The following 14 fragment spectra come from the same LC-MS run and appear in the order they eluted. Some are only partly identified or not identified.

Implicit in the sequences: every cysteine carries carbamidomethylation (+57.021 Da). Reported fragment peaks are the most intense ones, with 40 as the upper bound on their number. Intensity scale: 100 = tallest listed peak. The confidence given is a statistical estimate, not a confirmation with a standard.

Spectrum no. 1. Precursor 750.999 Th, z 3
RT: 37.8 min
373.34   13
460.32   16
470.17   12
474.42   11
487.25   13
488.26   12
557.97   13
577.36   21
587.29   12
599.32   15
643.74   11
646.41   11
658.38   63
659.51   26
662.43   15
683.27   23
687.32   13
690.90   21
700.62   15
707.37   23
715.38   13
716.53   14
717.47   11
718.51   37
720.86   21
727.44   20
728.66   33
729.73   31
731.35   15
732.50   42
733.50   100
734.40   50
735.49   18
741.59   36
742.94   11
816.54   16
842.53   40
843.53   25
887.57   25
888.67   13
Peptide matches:
  ETGAESSGATESQEAAPAATEEK	90%
Chemical formula: C89H143N25O43
Source protein: Lipoprotein (MXAN_4956, Q1D2L1)
Position in protein: 56-78
Specificity: one end was not made by the enzyme
Explained peaks: 373.34 [y7^2]; 577.36 [y5]; 662.43 [b7]; 683.27 [b14^2]; 718.51 [b15^2]; 727.44 [y7-H2O]; 731.35 [y14^2]; 816.54 [y8]; 887.57 [y9]; 888.67 [y9+i]

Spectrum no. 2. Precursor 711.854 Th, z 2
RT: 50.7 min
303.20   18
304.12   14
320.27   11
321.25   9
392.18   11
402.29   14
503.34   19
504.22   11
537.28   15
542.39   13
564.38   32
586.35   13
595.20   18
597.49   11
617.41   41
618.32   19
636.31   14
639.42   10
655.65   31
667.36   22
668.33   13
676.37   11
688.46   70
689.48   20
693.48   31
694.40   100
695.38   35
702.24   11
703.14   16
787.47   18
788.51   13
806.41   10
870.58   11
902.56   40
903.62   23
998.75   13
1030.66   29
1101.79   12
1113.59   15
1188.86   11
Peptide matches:
  YASAQDVANTVQR	99%
Chemical formula: C59H95N19O22
Source protein: General secretion pathway protein D (gspD, Q1D9E0)
Position in protein: 242-254
Specificity: one end was not made by the enzyme
Explained peaks: 303.20 [y2]; 402.29 [y3]; 503.34 [y4]; 617.41 [y5]; 636.31 [b6]; 688.46 [y6]; 689.48 [y6+i]; 703.14 [p-H2O^2]; 787.47 [y7]; 806.41 [b8]; 902.56 [y8]; 903.62 [y8+i]; 1030.66 [y9]

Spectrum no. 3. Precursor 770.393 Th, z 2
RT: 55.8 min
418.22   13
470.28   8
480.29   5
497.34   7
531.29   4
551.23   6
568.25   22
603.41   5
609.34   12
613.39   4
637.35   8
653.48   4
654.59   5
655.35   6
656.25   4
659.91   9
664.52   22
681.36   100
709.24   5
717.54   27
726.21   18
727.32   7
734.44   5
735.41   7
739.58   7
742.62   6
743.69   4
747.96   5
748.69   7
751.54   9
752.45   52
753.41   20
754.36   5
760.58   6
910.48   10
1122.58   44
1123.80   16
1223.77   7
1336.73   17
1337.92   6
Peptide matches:
  TVSNEVAQHGVTLNA	70%
  something else	30%
Explained peaks: 418.22 [y4]; 531.29 [b5]; 613.39 [b6-NH3]; 659.91 [b13-H2O^2]; 726.21 [b14^2]; 910.48 [y9]; 1122.58 [b11]; 1223.77 [b12]; 1336.73 [b13]; 1337.92 [b13+i]

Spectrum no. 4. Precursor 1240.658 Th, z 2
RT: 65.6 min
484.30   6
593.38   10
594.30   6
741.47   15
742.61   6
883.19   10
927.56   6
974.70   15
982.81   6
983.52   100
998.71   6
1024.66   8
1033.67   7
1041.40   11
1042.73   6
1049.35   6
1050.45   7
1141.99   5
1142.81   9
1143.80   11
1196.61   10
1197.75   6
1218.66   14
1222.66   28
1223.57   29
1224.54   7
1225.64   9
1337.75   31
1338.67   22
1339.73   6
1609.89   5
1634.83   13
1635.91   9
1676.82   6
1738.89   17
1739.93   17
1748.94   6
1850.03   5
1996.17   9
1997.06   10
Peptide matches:
  AQSLDVTLGTRPAQN(+0.98)GEQEVLPR	60%
  AQSLDVTLGTRPAQNGEQEVLPR at M+1	25%
  something else	15%
Source protein: Protease DO family protein (MXAN_0934, Q1DDS8)
Position in protein: 385-407
Explained peaks (top candidate): 484.30 [y4]; 741.47 [y6]; 742.61 [y6+i]; 927.56 [y8]; 974.70 [y18-H2O^2]; 983.52 [y18^2]; 1024.66 [y9-H2O]; 1041.40 [y19^2]; 1042.73 [y9]; 1142.81 [b11]; 1222.66 [b12-NH3]; 1223.57 [y11-H2O]; 1224.54 [y11-H2O+i]; 1634.83 [y15-H2O]; 1739.93 [b17]; 1748.94 [y16-NH3]; 1997.06 [b19]

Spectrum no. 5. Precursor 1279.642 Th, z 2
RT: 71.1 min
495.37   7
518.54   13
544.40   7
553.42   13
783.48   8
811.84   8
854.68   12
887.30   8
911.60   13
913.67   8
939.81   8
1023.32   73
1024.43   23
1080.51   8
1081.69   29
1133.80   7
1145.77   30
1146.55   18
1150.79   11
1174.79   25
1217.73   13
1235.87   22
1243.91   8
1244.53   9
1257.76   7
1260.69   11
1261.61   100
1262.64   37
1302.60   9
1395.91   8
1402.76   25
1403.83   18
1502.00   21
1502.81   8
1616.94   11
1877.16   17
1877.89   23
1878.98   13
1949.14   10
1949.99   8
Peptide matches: none found

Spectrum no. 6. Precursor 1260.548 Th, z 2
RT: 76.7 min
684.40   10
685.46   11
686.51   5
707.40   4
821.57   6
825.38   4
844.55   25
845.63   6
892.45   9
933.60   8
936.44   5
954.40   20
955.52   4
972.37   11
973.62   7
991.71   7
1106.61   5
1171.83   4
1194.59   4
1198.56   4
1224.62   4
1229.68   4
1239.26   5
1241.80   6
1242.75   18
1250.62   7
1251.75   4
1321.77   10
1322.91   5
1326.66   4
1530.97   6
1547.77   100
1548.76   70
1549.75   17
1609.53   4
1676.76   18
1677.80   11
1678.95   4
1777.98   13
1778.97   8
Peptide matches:
  FSSFCLTEPEAGSDVANMQTTAR at M+1	90%
Chemical formula: C105H163N29O39S2
Source protein: Acyl-CoA dehydrogenase (MXAN_5921, Q1CZW5)
Position in protein: 136-158
Explained peaks: 707.40 [y6]; 821.57 [y7]; 825.38 [b7-H2O]; 892.45 [y8]; 954.40 [b8-H2O]; 955.52 [b8-H2O+i]; 972.37 [b8]; 991.71 [y9]; 1106.61 [y10]; 1198.56 [b10]; 1250.62 [y12]; 1251.75 [y12+i]; 1321.77 [y13]; 1322.91 [y13+i]; 1326.66 [b12]; 1547.77 [y15]; 1548.76 [y15+i]; 1609.53 [b15-H2O]; 1676.76 [y16]; 1677.80 [y16+i]; 1777.98 [y17]; 1778.97 [y17+i]

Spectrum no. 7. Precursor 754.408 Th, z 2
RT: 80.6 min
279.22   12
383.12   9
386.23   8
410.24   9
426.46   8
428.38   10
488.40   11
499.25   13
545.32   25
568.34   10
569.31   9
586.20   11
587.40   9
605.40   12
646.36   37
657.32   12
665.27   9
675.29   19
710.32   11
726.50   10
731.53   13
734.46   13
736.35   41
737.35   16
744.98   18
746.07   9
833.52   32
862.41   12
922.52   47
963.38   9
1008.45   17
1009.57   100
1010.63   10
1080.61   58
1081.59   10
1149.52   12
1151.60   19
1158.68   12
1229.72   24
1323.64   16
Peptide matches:
  LAGDAASYITGEVLK	99%
Chemical formula: C67H110N16O23
Source protein: 3-oxoacyl-[acyl-carrier-protein] reductase (fabG, Q1D341)
Position in protein: 228-242
Specificity: one end was not made by the enzyme
Explained peaks: 410.24 [b5-H2O]; 488.40 [y4]; 499.25 [b6]; 545.32 [y5]; 568.34 [b7-H2O]; 586.20 [b7]; 646.36 [y6]; 862.41 [b9]; 922.52 [y8]; 963.38 [b10]; 1009.57 [y9]; 1010.63 [y9+i]; 1080.61 [y10]; 1081.59 [y10+i]; 1149.52 [b12]; 1151.60 [y11]; 1323.64 [y13]

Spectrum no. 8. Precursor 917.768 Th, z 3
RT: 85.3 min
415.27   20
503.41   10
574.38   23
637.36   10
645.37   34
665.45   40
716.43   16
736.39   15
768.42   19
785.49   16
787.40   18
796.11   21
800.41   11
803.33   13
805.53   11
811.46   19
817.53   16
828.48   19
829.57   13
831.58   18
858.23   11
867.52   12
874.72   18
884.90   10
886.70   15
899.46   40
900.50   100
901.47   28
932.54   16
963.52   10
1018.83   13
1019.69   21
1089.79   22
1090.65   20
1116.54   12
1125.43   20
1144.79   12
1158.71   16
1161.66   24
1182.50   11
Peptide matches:
  FCHANDFAPAFVNVAASDTAAANTIR	90%
Chemical formula: C120H179N35O38S
Specificity: one end was not made by the enzyme
Explained peaks: 503.41 [y4]; 574.38 [y5]; 645.37 [y6]; 716.43 [y7]; 796.11 [b14^2]; 817.53 [y8]; 831.58 [b15^2]; 932.54 [y9]; 963.52 [b8]; 1018.83 [b19^2]; 1019.69 [y10]; 1089.79 [b21^2]; 1090.65 [y11]; 1161.66 [y12]

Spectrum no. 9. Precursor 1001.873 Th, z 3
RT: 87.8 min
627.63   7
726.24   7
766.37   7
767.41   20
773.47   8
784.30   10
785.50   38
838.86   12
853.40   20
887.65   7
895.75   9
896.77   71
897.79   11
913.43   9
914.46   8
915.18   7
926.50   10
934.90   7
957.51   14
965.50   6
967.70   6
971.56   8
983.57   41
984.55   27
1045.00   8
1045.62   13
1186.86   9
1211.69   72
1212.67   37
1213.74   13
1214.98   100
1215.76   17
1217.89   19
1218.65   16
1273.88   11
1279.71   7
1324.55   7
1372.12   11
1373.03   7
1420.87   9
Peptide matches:
  FLGEKPIEIRPVAPEDPFNPEAQAPIK at M+1	30%
  FLGEKPIEIRPVAPEDPFN(+0.98)PEAQAPIK	5%
  something else	65%
Explained peaks (top candidate): 627.63 [y6]; 726.24 [b13^2]; 767.41 [b7-H2O]; 785.50 [b7]; 838.86 [b15^2]; 887.65 [b16-H2O^2]; 896.77 [b16^2]; 967.70 [y9]; 1045.00 [y19^2]; 1211.69 [y11]; 1212.67 [y11+i]; 1214.98 [y22^2]; 1372.12 [y25^2 or b25^2]

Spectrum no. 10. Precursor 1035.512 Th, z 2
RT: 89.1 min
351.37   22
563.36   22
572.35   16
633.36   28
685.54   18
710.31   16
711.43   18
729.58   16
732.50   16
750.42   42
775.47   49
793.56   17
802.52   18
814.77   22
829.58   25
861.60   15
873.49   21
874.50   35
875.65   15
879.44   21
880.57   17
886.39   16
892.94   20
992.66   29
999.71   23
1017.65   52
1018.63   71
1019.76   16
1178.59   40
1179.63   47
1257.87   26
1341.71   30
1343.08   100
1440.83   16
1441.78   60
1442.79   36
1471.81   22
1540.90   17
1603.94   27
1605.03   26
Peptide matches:
  AGVNTSVVYGELEEQFAQK at M+1	45%
  AGVN(+0.98)TSVVYGELEEQFAQK	30%
  something else	25%
Explained peaks (top candidate): 710.31 [b8-H2O]; 711.43 [b8-NH3]; 750.42 [y6]; 873.49 [b9-H2O]; 874.50 [b9-NH3]; 875.65 [b9-NH3+i]; 879.44 [y7]; 992.66 [y8]; 999.71 [y18^2]; 1178.59 [y10]; 1341.71 [y11]; 1440.83 [y12]

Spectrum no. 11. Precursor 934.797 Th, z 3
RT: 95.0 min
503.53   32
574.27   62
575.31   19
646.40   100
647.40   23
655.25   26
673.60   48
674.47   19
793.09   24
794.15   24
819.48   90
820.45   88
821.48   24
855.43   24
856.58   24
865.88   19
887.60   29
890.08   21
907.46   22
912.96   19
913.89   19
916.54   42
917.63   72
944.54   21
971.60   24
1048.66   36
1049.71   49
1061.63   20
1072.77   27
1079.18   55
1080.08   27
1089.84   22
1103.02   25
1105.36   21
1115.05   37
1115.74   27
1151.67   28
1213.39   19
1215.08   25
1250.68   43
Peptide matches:
  FLSGQIPLDPATMEMVQGDVVAQAER	90%
Chemical formula: C121H196N32O40S2
Specificity: one end was not made by the enzyme
Explained peaks: 503.53 [y4]; 574.27 [y5]; 575.31 [y5+i]; 646.40 [b6]; 647.40 [b6+i]; 673.60 [y6]; 674.47 [y6+i]; 856.58 [b8]; 887.60 [y8]; 916.54 [y17^2]; 944.54 [y9]; 971.60 [b9]; 1072.77 [y10]; 1079.18 [y20^2]; 1115.05 [b21^2]; 1215.08 [b23^2]

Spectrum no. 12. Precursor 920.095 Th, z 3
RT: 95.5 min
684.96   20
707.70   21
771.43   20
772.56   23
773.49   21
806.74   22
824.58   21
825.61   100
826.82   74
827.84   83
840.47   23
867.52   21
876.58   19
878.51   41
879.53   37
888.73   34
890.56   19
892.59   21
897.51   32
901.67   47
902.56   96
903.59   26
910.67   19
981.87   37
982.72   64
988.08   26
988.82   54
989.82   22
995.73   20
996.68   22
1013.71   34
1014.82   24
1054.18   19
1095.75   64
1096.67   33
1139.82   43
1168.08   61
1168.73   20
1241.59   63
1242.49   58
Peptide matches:
  EFFGSSQLSQFMDQTN(+0.98)PLSEVTHK	25%
  EFFGSSQLSQ(+0.98)FMDQTNPLSEVTHK	20%
  EFFGSSQ(+0.98)LSQFMDQTNPLSEVTHK	20%
  EFFGSSQLSQFMDQ(+0.98)TNPLSEVTHK	15%
  something else	20%
Source protein: DNA-directed RNA polymerase subunit beta (rpoB, Q1D7U3)
Position in protein: 526-549
Explained peaks (top candidate): 824.58 [y14^2]; 867.52 [b15^2]; 888.73 [y15^2]; 892.59 [y8-H2O]; 910.67 [y8]; 988.82 [y17^2]; 1139.82 [y20^2]; 1168.08 [y21^2]; 1241.59 [y22^2]

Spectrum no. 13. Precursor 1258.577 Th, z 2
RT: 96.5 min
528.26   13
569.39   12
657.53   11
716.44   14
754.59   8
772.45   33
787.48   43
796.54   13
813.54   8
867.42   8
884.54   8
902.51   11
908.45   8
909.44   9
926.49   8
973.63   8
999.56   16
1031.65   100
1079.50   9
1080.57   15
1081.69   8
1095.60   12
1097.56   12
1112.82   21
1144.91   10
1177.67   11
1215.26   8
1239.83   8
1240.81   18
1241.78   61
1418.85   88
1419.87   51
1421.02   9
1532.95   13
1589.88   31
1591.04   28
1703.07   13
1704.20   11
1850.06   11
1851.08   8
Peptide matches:
  DDGNTYFLGNPGSGFAGEFPTPVR at M+1	90%
Chemical formula: C113H159N29O37
Explained peaks: 569.39 [y5]; 716.44 [y6]; 813.54 [b7]; 884.54 [y8-H2O]; 902.51 [y8]; 908.45 [b8-H2O]; 909.44 [b8-NH3]; 926.49 [b8]; 973.63 [y9]; 1079.50 [b10-H2O]; 1080.57 [b10-NH3]; 1081.69 [b10-NH3+i]; 1097.56 [b10]; 1177.67 [y11]; 1418.85 [y14]; 1419.87 [y14+i]; 1532.95 [y15]; 1589.88 [y16]; 1591.04 [y16+i]; 1703.07 [y17]; 1704.20 [y17+i]; 1850.06 [y18]; 1851.08 [y18+i]

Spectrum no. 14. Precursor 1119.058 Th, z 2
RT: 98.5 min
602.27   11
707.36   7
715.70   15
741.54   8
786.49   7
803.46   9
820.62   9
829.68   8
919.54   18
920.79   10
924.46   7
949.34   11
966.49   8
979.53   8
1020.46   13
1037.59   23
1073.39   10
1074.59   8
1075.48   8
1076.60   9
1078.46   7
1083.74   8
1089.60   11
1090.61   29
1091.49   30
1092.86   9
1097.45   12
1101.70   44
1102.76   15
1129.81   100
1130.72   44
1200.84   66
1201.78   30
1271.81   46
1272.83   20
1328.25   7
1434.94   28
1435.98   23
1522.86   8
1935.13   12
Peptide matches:
  AIESGCNAYAAPLGFLEAVAGR	90%
Chemical formula: C98H153N27O31S
Source protein: fructose-bisphosphate aldolase (MXAN_3743, Q1D5Z8)
Position in protein: 90-111
Specificity: one end was not made by the enzyme
Explained peaks: 715.70 [y7]; 786.49 [b8-NH3]; 803.46 [b8]; 966.49 [b9]; 1020.46 [b10-NH3]; 1037.59 [b10]; 1083.74 [y21^2]; 1090.61 [b11-H2O]; 1129.81 [y11]; 1130.72 [y11+i]; 1200.84 [y12]; 1201.78 [y12+i]; 1271.81 [y13]; 1272.83 [y13+i]; 1434.94 [y14]; 1435.98 [y14+i]; 1522.86 [b15]; 1935.13 [b19]

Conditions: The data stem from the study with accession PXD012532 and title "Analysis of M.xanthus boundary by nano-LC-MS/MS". Species of origin: Myxococcus xanthus DK 1622. Conditions of this sample: strain: DK1622; material: colony cells from interaction zone; medium: CTT agar (1.5%); pairing: wild type with wild type (non-boundary); genotype: wild type. Digested with trypsin. Note that the data were acquired on LTQ Orbitrap Velos with CID fragmentation. Fragment tolerance: 0.5 m/z.